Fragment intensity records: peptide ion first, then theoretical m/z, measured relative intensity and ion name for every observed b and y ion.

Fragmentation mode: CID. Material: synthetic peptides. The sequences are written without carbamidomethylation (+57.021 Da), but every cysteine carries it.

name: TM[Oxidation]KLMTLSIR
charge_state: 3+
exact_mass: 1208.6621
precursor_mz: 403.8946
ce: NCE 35
masses: [175.119,188.121,244.663,249.090,288.203,295.187,311.159,360.707,361.682,375.235,417.249,418.224,461.740,481.297,488.319,490.269,518.282,554.815,589.367,621.310,720.407,722.358]
heights: [70,20,120,80,140,80,80,100,140,999,20,110,30,170,400,440,40,360,280,90,20,80]
label: ["y1","y3^2","y4^2","b2","y2","y5^2","b5^2","y6^2","b6^2","y3","y7^2","b7^2","b8^2","y8^2","y4","b4","b9^2","y9^2","y5","b5","y6","b6"]

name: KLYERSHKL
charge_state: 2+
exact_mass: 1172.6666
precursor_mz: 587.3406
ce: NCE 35
masses: [242.186,242.648,260.197,397.256,457.746,466.751,521.793,523.293,534.292,640.389,690.393,769.432,777.425,914.484,932.495,1045.579]
heights: [10,20,40,30,200,70,999,190,20,60,30,40,30,230,120,80]
label: ["b2","y4^2","y2","y3","b7^2","y7^2","b8^2","y8^2","b4","y5","b5","y6","b6","b7","y7","y8"]

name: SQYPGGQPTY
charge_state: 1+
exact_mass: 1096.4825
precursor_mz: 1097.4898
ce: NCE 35
masses: [380.182,508.240,590.257,718.315,719.336,815.368,882.399,916.416]
heights: [30,10,20,529,999,10,400,100]
label: ["y3","y4","b6","b7","y7","b8","y8","b9"]

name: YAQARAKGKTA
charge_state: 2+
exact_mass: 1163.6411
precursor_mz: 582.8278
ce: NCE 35
masses: [235.108,319.198,363.166,376.219,395.222,423.733,434.203,465.778,487.780,501.296,504.314,538.304,590.305,661.342,731.452,789.437,802.489,846.458,930.548,974.553]
heights: [30,10,60,70,20,20,30,110,999,70,50,300,20,40,70,300,100,80,40,40]
label: ["b2","y3","b3","y4","b7^2","b8^2","b4","y9^2","b9^2","y10^2","y5","b10^2","b5","b6","y7","b7","y8","b8","y9","b9"]

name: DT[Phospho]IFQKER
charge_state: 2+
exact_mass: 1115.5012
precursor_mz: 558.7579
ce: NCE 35
masses: [175.119,297.048,304.162,354.195,410.132,410.737,432.257,501.244,685.259,707.383,813.354,820.468,942.397]
heights: [90,30,120,30,30,589,130,999,20,460,20,70,50]
label: ["y1","b2","y2","y5^2","b3","y6^2","y3","y7^2","b5","y5","b6","y6","b7"]

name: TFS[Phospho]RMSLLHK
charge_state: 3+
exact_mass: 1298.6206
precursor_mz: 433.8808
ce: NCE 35
masses: [147.113,199.132,249.123,255.674,284.172,286.615,299.190,352.135,364.710,395.651,397.256,416.122,442.760,452.193,508.735,510.340,526.260,572.223,577.265,597.372,599.794,703.263,790.295]
heights: [50,40,90,20,30,20,30,20,20,999,120,200,30,30,30,80,380,40,70,70,60,20,10]
label: ["y1","y3^2","b2","y4^2","y2","b4^2","y5^2","b5^2","y6^2","b6^2","y3","b3","y7^2","b7^2","b8^2","y4","y8^2","b4","b9^2","y5","y9^2","b5","b6"]

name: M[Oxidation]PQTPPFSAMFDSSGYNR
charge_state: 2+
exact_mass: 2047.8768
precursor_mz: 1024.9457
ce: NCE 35
masses: [373.154,452.225,474.202,509.247,571.254,596.279,617.761,668.307,683.311,739.822,788.348,798.338,815.376,838.872,902.408,945.406,951.428,973.445,1076.447,1104.485,1147.484,1234.516,1251.554,1366.581,1381.584,1478.637,1540.645,1575.690,1676.737,1760.729,1804.796,1874.772]
heights: [40,20,190,40,20,40,20,10,220,20,609,110,40,140,170,110,90,80,190,40,100,140,50,100,20,90,20,999,230,10,20,30]
label: ["b3","y3","b4","y4","b5","y5","y11^2","b6","y6","y13^2","y14^2","y7","b7","y15^2","b8","y8","y17^2","b9","y9","b10","y10","y11","b11","b12","y12","y13","b14","y14","y15","b16","y16","b17"]

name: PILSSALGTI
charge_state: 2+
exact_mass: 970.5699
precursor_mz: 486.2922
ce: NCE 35
masses: [290.171,324.228,403.255,411.260,474.292,569.329,648.356,682.413,739.435,840.483]
heights: [454,91,363,363,182,454,91,817,182,999]
label: ["y3","b3","y4","b4","y5","b6","y7","b7","b8","b9"]

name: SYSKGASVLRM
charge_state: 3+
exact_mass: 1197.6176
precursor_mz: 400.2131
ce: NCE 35
masses: [150.058,210.125,251.103,259.660,303.176,306.159,338.135,341.164,367.205,390.698,419.243,431.252,466.230,474.768,518.312,523.251,525.291,556.300,594.288,605.344,681.320,733.403]
heights: [10,10,120,30,30,30,20,20,40,50,190,20,90,999,50,40,20,60,20,20,30,20]
label: ["y1","y3^2","b2","y4^2","y5^2","y2","b3","b7^2","y7^2","b8^2","y3","y8^2","b4","y9^2","y4","b5","b10^2","y10^2","b6","y5","b7","y7"]

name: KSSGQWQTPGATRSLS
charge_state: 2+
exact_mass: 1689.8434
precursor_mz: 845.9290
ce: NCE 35
masses: [360.188,394.717,445.241,452.220,462.267,488.246,500.746,509.270,529.257,563.315,564.775,602.309,615.299,634.352,666.339,674.326,691.373,693.350,694.849,736.866,738.365,781.882,788.426,793.408,802.384,889.474,903.432,1000.485,1017.532,1057.506,1128.543,1203.612,1229.591,1331.670,1388.692,1475.724,1562.756]
heights: [30,20,10,20,40,30,30,20,40,100,40,40,20,50,30,110,80,100,40,120,30,150,999,959,250,390,230,110,180,30,60,230,10,120,60,70,130]
label: ["b4","y8^2","y9^2","b8^2","y4","b5","b9^2","y10^2","b10^2","y5","b11^2","y11^2","b12^2","y6","y12^2","b6","y7","b13^2","y13^2","b14^2","y14^2","y15^2","y8","b15^2","b7","y9","b8","b9","y10","b10","b11","y11","b12","y12","y13","y14","y15"]

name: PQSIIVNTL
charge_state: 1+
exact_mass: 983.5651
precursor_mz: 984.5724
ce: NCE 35
masses: [313.151,426.235,446.261,539.319,559.345,638.387,672.429,752.430,759.461,853.478,887.520]
heights: [120,310,20,579,80,999,50,420,60,320,30]
label: ["b3","b4","y4","b5","y5","b6","y6","b7","y7","b8","y8"]

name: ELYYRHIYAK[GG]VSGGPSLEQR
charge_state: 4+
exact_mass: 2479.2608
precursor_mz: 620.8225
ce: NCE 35
masses: [216.614,243.134,273.156,303.178,316.672,365.198,380.194,393.709,403.873,406.197,422.220,431.714,432.220,448.241,465.736,484.586,488.256,502.595,515.270,517.609,540.290,545.304,546.619,565.626,569.261,584.634,585.976,605.306,632.336,636.339,638.010,645.995,671.857,683.690,692.364,725.362,726.375,729.389,746.719,753.389,769.390,775.909,784.413,786.410,809.931,819.425,843.432,847.936,862.421,876.447,924.973,930.464,968.489,975.505,1025.031,1029.532,1138.568,1209.605]
heights: [20,60,30,539,20,999,20,130,10,30,160,110,619,30,200,50,350,230,80,40,350,569,280,70,220,170,70,340,559,120,90,120,340,140,210,60,300,709,549,619,40,170,90,220,230,280,370,260,250,589,20,340,80,60,20,100,30,30]
label: ["y3^2","b2","y4^2","y2","y5^2","y6^2","b8^3","y7^2","b9^3","b3","y8^2","b6^2","y3","y12^3","y9^2","b10^3","b7^2","y13^3","y10^2","b11^3","y14^3","y4","b12^3","b13^3","b4","b14^3","y15^3","b9^2","y5","y11^2","y16^3","b16^3","y12^2","b17^3","y17^3","b5","b10^2","y6","y18^3","y13^2","b19^3","b11^2","y19^3","y7","y14^2","b12^2","y8","b13^2","b6","b14^2","b15^2","y9","b16^2","b7","b17^2","y10","b8","b9"]

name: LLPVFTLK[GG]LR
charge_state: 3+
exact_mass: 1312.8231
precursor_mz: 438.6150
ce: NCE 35
masses: [227.175,530.341,544.335]
heights: [100,10,999]
label: ["b2","y3","y8^2"]

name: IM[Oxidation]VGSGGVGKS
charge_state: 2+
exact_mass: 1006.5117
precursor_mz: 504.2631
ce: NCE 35
masses: [234.145,291.166,360.195,390.235,417.217,447.256,451.742,561.270,591.310,618.292,648.331,717.360,774.381,902.476]
heights: [38,245,358,57,57,75,659,38,113,75,999,565,283,57]
label: ["y2","y3","b3","y4","b4","y5","b10^2","b6","y7","b7","y8","b8","b9","b10"]